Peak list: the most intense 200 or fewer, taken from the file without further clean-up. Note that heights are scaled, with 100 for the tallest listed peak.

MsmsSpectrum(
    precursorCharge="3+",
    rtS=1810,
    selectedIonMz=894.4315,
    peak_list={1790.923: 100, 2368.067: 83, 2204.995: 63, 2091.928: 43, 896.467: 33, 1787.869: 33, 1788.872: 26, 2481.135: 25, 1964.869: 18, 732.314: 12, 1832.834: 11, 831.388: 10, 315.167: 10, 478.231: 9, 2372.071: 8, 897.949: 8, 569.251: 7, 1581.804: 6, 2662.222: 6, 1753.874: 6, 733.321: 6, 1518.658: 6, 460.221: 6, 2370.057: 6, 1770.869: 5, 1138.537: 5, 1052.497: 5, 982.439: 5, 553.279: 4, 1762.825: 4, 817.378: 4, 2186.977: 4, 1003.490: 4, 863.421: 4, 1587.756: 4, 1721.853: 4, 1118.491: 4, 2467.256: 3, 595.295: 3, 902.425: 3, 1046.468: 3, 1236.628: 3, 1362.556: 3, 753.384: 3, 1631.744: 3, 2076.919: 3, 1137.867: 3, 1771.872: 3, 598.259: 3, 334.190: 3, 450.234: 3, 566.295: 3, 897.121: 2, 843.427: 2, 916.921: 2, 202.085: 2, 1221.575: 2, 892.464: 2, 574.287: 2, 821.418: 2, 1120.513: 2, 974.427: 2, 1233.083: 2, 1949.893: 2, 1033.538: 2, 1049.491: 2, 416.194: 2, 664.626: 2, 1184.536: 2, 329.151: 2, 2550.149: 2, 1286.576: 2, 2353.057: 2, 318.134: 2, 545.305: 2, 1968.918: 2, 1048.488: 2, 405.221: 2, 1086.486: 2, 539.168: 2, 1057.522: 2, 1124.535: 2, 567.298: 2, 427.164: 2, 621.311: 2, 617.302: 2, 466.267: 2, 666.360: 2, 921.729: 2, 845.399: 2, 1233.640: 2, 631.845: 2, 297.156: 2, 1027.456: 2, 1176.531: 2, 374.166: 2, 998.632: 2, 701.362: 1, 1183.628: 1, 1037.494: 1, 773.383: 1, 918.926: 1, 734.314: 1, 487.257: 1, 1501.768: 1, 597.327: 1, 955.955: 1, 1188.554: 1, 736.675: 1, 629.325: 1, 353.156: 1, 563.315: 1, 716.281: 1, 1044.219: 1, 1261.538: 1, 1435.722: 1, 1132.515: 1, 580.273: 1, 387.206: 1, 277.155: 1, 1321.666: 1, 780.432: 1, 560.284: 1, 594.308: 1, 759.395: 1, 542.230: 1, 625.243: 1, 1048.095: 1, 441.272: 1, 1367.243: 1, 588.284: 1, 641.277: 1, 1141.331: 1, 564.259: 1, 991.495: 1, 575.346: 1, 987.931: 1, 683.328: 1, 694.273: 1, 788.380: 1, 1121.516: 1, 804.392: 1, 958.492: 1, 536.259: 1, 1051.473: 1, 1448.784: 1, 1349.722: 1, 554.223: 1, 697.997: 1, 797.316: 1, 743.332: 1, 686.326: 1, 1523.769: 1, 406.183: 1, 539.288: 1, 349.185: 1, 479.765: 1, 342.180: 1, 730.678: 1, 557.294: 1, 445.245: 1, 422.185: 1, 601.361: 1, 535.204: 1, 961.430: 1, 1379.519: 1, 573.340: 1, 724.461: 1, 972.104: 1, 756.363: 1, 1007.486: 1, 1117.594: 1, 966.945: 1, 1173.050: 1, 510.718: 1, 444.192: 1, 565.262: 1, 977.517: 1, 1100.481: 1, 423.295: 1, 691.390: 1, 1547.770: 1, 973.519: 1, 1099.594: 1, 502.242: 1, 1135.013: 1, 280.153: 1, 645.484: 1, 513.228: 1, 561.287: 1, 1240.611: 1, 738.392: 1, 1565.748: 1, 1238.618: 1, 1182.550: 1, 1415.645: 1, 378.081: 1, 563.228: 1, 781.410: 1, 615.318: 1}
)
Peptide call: no confident match

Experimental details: organism=Homo sapiens. Enzyme used for proteolysis: trypsin. The instrument used was maXis.